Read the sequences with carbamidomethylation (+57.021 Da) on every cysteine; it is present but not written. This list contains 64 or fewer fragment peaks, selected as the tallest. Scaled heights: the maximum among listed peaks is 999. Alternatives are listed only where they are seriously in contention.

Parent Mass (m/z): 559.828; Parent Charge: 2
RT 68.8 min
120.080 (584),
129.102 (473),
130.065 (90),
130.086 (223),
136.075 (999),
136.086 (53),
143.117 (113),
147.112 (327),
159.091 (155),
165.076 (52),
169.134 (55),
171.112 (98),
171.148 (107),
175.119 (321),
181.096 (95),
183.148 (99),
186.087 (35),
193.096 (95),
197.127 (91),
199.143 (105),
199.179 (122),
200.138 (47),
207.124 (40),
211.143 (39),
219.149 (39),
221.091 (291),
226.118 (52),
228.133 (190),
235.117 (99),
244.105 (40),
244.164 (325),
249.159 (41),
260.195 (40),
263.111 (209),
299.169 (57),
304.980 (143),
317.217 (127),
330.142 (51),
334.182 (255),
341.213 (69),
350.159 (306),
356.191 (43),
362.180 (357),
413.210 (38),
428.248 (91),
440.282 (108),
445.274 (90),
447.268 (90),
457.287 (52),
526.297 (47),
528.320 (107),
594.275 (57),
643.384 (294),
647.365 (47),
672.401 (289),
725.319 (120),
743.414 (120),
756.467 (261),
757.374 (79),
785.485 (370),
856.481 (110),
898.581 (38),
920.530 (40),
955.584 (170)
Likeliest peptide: YGIINLQGLK
Assignment confidence: 99%
Monoisotopic mass: 1117.6495 Da
Share of listed intensity explained: 38%
Protein match: DDB1- and CUL4-associated factor 4 (Dcaf4, A0A1Y7VNZ0)
Location: 212-221
Taxon: Mus musculus
Order not fixed by the main ion series: N5-L6
Annotation: imm(Y) at 136.075, y1-H2O at 129.102, y7 at 785.485, y1 at 147.112, b2 at 221.091, y6 at 672.401, y1-NH3 at 130.086, y9 at 955.584, y3 at 317.217, a2 at 193.096, y4-NH3 at 428.248, y4 at 445.274, int. LQG at 299.169, int. NLQ at 356.191, y2 at 260.195, int. NLQG at 413.210

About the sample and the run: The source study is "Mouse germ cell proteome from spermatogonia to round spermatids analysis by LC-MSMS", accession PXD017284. Biological source: Mus musculus. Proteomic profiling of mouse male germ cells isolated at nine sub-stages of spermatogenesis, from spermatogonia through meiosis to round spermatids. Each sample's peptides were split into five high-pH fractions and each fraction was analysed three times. Recorded for this sample: material: male germ cells; fraction: fraction 5. Proteins were cut into peptides with trypsin. Setup: Q Exactive HF, HCD.